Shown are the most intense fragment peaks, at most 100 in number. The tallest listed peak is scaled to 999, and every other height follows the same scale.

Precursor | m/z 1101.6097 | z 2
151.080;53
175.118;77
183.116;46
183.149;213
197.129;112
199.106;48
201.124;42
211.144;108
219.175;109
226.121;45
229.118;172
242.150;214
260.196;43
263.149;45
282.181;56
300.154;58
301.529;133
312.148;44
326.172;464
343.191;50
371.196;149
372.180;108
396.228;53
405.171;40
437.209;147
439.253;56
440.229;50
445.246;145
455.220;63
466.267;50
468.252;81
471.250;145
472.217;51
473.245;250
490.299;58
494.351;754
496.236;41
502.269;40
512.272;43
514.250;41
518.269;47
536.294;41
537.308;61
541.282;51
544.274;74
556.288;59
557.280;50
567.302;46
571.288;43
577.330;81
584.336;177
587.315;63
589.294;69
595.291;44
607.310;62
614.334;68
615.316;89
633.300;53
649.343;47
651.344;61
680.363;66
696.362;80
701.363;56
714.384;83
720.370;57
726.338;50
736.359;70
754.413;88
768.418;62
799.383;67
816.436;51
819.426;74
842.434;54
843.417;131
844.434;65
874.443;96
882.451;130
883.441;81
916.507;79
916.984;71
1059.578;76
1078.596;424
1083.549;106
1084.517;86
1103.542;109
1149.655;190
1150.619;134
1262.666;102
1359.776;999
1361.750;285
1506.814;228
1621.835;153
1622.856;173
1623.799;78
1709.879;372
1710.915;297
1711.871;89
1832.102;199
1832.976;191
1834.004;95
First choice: AAVEPIDFPIAPVYAASMVLK (0.99)
Modifications: none
Molecular formula: C104H164N22O28S
Calculated monoisotopic mass: 2201.1806 Da
Matched intensity: 31%
Bonds covered: 11 of 20
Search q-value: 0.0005
Species: Homo sapiens
Precursor neutral mass: 2201.205 Da
Specificity: one end was not made by the enzyme
Order taken from the database: A1-V3, P9-I10, P12-A16, M18-V19, L20-K21
Labelled peaks: 260.196 -> y2 | 490.299 -> y4 | 577.330 -> y5 | 1078.596 -> y10 | 1149.655 -> y11 | 1359.776 -> y13 | 1506.814 -> y14 | 1621.835 -> y15 | 916.507 -> y17^2 | 242.150 -> b3 | 371.196 -> b4 | 468.252 -> b5 | 696.362 -> b7 | 843.417 -> b8 | 282.181 -> int(PIA) | 300.154 -> int(AVE) | 326.172 -> int(VEP) | 439.253 -> int(VEPI) | 502.269 -> int(PVYAA)

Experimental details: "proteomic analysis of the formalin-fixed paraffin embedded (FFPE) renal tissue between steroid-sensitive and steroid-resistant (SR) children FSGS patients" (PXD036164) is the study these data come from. organism=Homo sapiens. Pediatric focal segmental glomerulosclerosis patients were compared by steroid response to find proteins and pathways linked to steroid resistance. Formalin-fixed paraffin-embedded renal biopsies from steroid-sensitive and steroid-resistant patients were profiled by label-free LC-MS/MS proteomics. Conditions of this sample: material: kidney biopsy, formalin-fixed paraffin-embedded; clinical group: focal segmental glomerulosclerosis (children). Protein digestion was performed with trypsin. Spectra were acquired by HCD fragmentation; the instrument was Q Exactive HF.